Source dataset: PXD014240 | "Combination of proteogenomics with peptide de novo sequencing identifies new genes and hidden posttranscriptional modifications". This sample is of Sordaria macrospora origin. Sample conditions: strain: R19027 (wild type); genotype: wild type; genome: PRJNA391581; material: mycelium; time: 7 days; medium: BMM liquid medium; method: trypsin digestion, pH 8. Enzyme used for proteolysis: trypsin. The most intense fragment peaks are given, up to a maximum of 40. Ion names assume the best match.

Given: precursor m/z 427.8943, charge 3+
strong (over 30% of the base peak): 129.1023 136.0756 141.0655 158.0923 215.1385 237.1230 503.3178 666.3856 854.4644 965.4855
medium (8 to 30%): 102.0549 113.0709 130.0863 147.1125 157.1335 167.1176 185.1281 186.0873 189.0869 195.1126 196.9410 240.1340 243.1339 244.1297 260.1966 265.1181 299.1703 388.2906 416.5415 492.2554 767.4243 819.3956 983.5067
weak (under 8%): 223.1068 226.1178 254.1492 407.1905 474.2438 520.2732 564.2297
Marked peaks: 147.1125: y1 +K, 260.1966: y2 +L, 388.2906: y3 +K, 503.3178: y4 +D, 666.3856: y5 +Y, 767.4243: y6 +T, 854.4644: y7 +S, 983.5067: y8 +E, 492.2554: y8++, 186.0873: b2 +NA, 299.1703: b3 +L, 129.1023: y1-H2O, 130.0863: y1-NH3, 965.4855: y8-H2O, 158.0923: a2, 157.1335: int AL-CO, 185.1281: int AL, 189.0869: int ST, 215.1385: int LE-CO, 237.1230: int TY-CO, 243.1339: int LE, 244.1297: int DK, 265.1181: int TY, 407.1905: int YDK, 520.2732: int YDKL, 102.0549: imm E, 136.0756: imm Y
Top candidate: NALESTYDKLK
Certainty: secure, 99%
Alternative assignments: n/a
Elemental formula: C56H92N14O20; Calculated mass: 1280.6612 Da; Matched intensity: 84%; Cleavages seen: 9 of 10; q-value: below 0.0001; Species: Sordaria macrospora; Measured neutral mass: 1280.661 Da; Residues the ladder does not order: N1-A2